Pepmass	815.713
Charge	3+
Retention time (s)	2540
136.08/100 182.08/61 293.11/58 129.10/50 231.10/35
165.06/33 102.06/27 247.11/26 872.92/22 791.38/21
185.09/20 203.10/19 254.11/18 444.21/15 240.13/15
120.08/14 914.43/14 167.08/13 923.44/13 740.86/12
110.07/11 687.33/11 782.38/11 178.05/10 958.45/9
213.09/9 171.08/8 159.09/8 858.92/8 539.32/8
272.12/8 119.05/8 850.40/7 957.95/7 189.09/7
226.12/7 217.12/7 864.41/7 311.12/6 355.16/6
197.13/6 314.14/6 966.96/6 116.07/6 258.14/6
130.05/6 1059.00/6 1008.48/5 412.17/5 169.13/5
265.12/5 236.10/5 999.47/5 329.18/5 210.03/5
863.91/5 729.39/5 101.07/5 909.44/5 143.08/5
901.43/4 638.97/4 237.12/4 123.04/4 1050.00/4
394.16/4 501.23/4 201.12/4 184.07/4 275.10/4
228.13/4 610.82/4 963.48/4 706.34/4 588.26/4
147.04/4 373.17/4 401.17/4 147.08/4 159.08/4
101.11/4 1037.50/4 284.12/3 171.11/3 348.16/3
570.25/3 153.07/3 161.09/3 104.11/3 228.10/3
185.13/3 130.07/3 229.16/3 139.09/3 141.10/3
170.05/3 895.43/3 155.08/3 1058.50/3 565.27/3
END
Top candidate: KEADGSVYITRMETYTSTTEY [almost certain]
Theoretical neutral mass: 2444.1053 Da; Matched intensity: 62%; Cleavages seen: 17 of 20; Peptide ends: one end was not made by the enzyme
Annotation:
182.08,y1+
311.12,y2+
412.17,y3+
258.14,b2+
329.18,b3+
444.21,b4+
501.23,b5+
588.26,b6+
687.33,b7+
850.40,b8+
963.48,b9+
610.82,b11++
740.86,b13++
791.38,b14++
872.92,b15++
923.44,b16++
966.96,b17++
293.11,y2-H2O+
394.16,y3-H2O+
240.13,b2-H2O+
570.25,b6-H2O+
782.38,b14-H2O++
863.91,b15-H2O++
864.41,b15-NH3++
914.43,b16-H2O++
957.95,b17-H2O++
958.45,b17-NH3++
1008.48,b18-H2O++
1059.00,b19-H2O++
101.11,a1+
161.09,internal TS-CO
171.08,internal TS-H2O
185.09,internal TT-H2O
189.09,internal TS
203.10,internal TT
213.09,internal ET-H2O
231.10,internal ET
237.12,internal TY-CO
247.11,internal TY-H2O
265.12,internal TY
102.06,imm. E
136.08,imm. Y

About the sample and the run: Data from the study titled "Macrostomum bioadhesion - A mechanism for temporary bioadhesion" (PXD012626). The sample was obtained from Macrostomum lignano. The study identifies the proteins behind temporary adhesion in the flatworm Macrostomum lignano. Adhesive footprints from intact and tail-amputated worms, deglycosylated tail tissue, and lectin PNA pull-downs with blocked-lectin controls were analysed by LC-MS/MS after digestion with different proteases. Recorded for this sample: strain: DV1; material: tail tissue; extract: deglycosylated. Protease for the digest: Lys-N. The instrument in this experiment was Q Exactive; ions were fragmented by HCD.